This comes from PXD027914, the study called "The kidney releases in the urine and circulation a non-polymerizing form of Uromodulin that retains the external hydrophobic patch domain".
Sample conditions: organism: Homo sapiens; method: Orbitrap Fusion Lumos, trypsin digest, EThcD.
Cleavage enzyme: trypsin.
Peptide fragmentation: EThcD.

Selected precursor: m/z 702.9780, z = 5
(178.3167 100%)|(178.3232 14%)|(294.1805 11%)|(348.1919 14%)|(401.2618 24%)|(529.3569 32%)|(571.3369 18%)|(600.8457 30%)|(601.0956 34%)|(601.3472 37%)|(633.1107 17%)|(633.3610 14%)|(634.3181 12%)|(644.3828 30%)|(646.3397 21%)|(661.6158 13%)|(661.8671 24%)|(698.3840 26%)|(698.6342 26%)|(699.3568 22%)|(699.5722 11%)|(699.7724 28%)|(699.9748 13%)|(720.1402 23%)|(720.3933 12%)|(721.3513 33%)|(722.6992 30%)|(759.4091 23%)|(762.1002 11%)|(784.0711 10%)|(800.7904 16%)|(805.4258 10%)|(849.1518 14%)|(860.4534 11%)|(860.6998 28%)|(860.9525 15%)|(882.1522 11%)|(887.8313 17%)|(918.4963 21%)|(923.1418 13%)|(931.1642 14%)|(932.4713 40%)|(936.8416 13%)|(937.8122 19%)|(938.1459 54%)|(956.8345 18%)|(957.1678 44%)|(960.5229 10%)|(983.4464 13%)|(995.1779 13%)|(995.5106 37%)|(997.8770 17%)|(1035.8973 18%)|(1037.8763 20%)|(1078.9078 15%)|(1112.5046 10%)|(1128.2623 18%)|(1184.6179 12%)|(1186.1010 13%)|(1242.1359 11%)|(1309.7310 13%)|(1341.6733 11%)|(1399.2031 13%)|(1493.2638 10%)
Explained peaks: 294.1805 y(2) +FK, 634.3181 y(5) +PNE, 721.3513 y(6) +S, 983.4464 y(8) +DF, 1186.1010 z(21)++, 918.4963 z(25)+++, 956.8345 z(26)+++ +D, 995.1779 z(27)+++ +D, 1037.8763 z(28)+++ +K, 800.7904 b(22)+++, 401.2618 c(3) +RLN, 529.3569 c(4) +K, 644.3828 c(5) +D, 759.4091 c(6) +D, 571.3369 c(10)++, 849.1518 c(23)+++, 997.8770 c(27)+++, 1035.8973 c(28)+++ +N, 1078.9078 c(29)+++ +E, 1242.1359 y(22)-NH3++, 699.5722 p-NH3^5, 699.7724 p-NH3^5 13C, 699.9748 p-NH3^5 13C2, 957.1678 z(26)+++ 13C, 995.5106 z(27)+++ 13C
Leading candidate: RLNKDDAVVLLVDHQTGLISLVQDFSPNEFK (0.90)
Mods: none
Monoisotopic mass: 3509.8518 Da
Precursor mass error: +0.5 ppm
Explained intensity: 38%
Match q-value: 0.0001
Measured neutral mass: 3509.854 Da
Order taken from the database: R1-N3, A7-L10, L11-V22, D24-F25, F30-K31